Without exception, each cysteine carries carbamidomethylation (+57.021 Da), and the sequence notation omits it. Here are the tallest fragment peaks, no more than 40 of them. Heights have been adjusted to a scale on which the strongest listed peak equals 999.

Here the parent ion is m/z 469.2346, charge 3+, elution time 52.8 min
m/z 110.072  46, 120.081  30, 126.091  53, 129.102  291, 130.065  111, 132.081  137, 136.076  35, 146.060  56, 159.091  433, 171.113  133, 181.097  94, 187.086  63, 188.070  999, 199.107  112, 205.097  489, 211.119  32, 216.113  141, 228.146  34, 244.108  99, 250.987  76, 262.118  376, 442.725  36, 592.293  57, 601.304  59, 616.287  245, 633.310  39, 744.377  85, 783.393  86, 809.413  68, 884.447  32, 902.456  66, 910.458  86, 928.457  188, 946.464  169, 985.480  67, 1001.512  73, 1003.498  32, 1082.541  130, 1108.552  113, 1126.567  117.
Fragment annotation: 205.097 y1; 262.118 y2; 228.146 b2; 616.287 b5; 744.377 b6; 601.304 b11++; 187.086 y1-H2O; 244.108 y2-H2O; 211.119 b2-NH3; 1126.567 b10-H2O; 592.293 b11-H2O++; 171.113 TP-CO internal; 181.097 TP-H2O internal; 199.107 TP internal; 159.091 Imm-W
Proposed peptide: ARLCDKTTPTGW
Confidence in the match: 99%
Modifications: only the fixed ones; Formula: C60H96N18O19S; Calculated mass: 1404.6820 Da; Mass error: -0.0 ppm; Cleavages seen: 5 of 11; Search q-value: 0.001; Species: Mus musculus; Precursor neutral mass: 1404.682 Da; Order taken from the database: A1-R2, L3-D5, T7-T10

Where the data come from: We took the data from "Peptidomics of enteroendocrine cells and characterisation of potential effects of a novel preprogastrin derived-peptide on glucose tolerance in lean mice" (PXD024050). The biological source of the sample is Mus musculus. A protease was not used on the sample before the peptides were measured. Acquired on Q Exactive.